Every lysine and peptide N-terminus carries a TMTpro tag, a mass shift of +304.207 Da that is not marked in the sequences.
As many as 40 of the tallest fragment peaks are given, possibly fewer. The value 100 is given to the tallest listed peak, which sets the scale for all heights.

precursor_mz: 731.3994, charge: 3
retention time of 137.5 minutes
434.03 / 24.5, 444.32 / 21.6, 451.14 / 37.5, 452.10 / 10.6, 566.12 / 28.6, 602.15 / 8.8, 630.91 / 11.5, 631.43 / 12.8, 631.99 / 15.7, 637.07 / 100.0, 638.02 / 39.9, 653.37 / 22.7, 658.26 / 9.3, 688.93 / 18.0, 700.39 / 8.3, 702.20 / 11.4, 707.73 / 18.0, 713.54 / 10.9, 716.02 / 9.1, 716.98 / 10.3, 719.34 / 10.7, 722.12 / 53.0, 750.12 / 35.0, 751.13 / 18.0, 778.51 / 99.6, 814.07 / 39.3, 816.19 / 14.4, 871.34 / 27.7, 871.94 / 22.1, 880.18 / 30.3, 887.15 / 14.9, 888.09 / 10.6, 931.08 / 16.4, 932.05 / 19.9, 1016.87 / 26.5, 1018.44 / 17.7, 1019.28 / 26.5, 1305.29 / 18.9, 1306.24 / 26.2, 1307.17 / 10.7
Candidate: EPAVDDFNLHIADK
Match probability: 0.99
PTMs: only the fixed ones | Elemental formula: C86[13C]14H156N20[15N]4O30 | Precursor mass error: -0.3 ppm | Intensity explained: 73% | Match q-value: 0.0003 | Neutral mass: 2191.176 Da | Residues whose order the peaks leave open: P2-A3, V4-D5, F7-L9
Peaks accounted for: b1 or y1-NH3 = 434.03, y5 2+ = 444.32, y1 = 451.14, y1 iso1 = 452.10, y2 = 566.12, b3 = 602.15, y8 2+ = 631.43, y3 = 637.07, y3 iso1 = 638.02, b9 2+ = 653.37, y9 2+ = 688.93, b10 2+ = 722.12, y4 = 750.12, y4 iso1 = 751.13, b11 2+ = 778.51, b12 2+ = 814.07, b5 = 816.19, b13 2+ = 871.34, y13 2+ = 880.18, y5 = 887.15, y5 iso1 = 888.09, b6 = 931.08, b9 = 1305.29

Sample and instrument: The biological material was derived from Bacillus phage SPO1. Experimental condition: material: phage-infected cell lysate; extract: soluble protein after heat treatment (PISA); multiplexed conditions: buffer control, 3′3′-cGAMP 200 µM, 3′3′-cGG 200 µM; heat gradient 48–58 °C. Proteolysis was carried out with trypsin. Fragmentation by CID; spectra measured on Orbitrap Eclipse. Low-resolution MS/MS; allow 0.5 m/z on fragment masses.